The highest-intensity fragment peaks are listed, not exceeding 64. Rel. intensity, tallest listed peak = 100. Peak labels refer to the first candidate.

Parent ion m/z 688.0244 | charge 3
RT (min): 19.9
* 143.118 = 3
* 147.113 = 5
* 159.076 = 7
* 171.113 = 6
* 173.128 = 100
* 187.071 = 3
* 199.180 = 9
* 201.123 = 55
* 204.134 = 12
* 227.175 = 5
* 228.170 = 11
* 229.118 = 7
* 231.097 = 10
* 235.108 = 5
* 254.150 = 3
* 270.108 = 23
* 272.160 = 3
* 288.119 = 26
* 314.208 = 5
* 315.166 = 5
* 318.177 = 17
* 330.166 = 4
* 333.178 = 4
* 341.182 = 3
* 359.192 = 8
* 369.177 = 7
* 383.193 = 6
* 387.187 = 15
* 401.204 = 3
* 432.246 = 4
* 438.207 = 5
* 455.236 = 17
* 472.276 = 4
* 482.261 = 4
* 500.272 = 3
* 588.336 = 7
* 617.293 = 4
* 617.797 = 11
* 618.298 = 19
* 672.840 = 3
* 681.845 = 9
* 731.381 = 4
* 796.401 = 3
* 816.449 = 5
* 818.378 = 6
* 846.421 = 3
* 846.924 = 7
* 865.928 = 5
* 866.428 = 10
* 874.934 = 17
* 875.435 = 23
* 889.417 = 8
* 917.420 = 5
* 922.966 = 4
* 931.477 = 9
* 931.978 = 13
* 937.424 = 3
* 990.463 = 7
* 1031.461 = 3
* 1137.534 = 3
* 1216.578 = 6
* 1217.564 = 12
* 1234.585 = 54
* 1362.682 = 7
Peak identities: 147.113 is y1 +K, 204.134 is y2 +G, 318.177 is y3 +N, 455.236 is y4 +H, 618.298 is y5 +Y, 818.378 is y7 +EA, 889.417 is y8 +A, 990.463 is y9 +T, 1137.534 is y10 +F, 1234.585 is y11 +P, 617.797 is y11++, 1362.682 is y12 +K, 681.845 is y12++, 731.381 is y13++ +V, 846.421 is y15++ +TE, 874.934 is y16++ +G, 931.477 is y17++ +I, 201.123 is b2 +SL, 314.208 is b3 +I, 472.276 is b5 +GT, 438.207 is y4-NH3, 1216.578 is y11-H2O, 1217.564 is y11-NH3, 672.840 is y12-H2O++, 865.928 is y16-H2O++, 866.428 is y16-NH3++, 922.966 is y17-NH3++, 173.128 is a2, 143.118 is internal-IG-CO, 159.076 is internal-GT, 171.113 is internal-IG, 199.180 is internal-LI-CO, 227.175 is internal-LI, 228.170 is internal-VK, 229.118 is internal-EV, 231.097 is internal-TE, 235.108 is internal-AY, 254.150 is internal-IGT-H2O, 270.108 is internal-GTE-H2O, 272.160 is internal-IGT, 288.119 is internal-GTE, 330.166 is internal-TEV, 387.187 is internal-GTEV, 401.204 is internal-IGTE, 617.293 is internal-PFTAEA, 875.435 is y16++ 13C, 931.978 is y17++ 13C
Putative IDs:
- SLIGTEVKPFTAEAYHNGK	high
Modifications: none
Precursor mass error: -0.8 ppm
Share of listed intensity explained: 88%
Cleavages seen: 16 of 18
Protein's organism: Acetivibrio thermocellus
Observed mass: 2061.051 Da

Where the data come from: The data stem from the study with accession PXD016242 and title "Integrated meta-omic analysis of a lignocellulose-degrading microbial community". Digest: trypsin. Measured on Q Exactive (HCD).